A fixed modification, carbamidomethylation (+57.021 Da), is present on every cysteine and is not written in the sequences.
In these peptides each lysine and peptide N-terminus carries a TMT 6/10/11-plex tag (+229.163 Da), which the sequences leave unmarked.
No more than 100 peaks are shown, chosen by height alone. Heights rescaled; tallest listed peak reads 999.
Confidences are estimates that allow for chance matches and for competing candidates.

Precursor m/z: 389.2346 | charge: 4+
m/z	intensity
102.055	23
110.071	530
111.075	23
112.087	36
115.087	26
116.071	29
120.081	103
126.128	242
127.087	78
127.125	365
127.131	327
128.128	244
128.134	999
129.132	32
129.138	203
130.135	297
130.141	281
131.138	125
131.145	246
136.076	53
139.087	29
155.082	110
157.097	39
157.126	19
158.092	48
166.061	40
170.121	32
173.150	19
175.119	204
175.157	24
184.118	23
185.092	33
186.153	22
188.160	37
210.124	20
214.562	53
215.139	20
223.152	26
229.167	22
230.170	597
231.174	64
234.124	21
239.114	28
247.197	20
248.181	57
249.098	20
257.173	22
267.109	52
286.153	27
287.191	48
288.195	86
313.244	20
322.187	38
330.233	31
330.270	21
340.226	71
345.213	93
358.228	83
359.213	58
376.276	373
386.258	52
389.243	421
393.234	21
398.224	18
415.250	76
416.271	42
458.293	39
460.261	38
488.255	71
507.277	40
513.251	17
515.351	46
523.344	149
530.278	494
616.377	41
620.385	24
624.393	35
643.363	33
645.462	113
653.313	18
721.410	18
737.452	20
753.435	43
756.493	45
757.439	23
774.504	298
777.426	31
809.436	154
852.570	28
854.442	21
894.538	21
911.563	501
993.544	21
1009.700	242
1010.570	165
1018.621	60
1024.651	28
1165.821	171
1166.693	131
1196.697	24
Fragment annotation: 175.119 y1 +R; 645.462 y3 +LK; 774.504 y4 +E; 911.563 y5 +H; 1024.651 y6 +I; 1196.697 y8 +GD; 358.228 b1 +Q; 415.250 b2 +G; 530.278 b3 +D; 643.363 b4 +I; 158.092 y1-NH3; 515.351 y2-NH3; 756.493 y4-H2O; 894.538 y5-NH3; 398.224 b2-NH3; 513.251 b3-NH3; 330.233 a1; 737.452 HELK internal; 102.055 imm. E; 110.071 imm. H; 112.087 imm. R-NH3; 230.170 tag ion; 126.128 tag reporter; 127.125 tag reporter; 127.131 tag reporter; 128.128 tag reporter; 128.134 tag reporter; 129.132 tag reporter; 129.138 tag reporter; 130.135 tag reporter; 130.141 tag reporter; 131.138 tag reporter; 131.145 tag reporter; 111.075 imm. H M+1; 231.174 tag ion M+1
Proposed peptide: QGDIHELKR
Estimated probability: 99%
Other possibilities: nothing close
Mods: only the fixed ones
Chemical formula: C62[13C]8H118N18[15N]2O19
Calculated monoisotopic mass: 1552.9091 Da
Intensity explained: 63%
Cleavages seen: 7 of 8
Protein's organism: Homo sapiens
Precursor neutral mass: 1552.909 Da
Order not shown by the fragments: L7-K8

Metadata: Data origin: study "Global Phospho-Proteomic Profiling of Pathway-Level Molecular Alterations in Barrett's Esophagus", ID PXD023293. The analysed material came from Homo sapiens. Digestion protease: trypsin. These spectra were measured on Q Exactive HF-X. Fragments with a clear isotope pattern were recalculated as singly charged ions.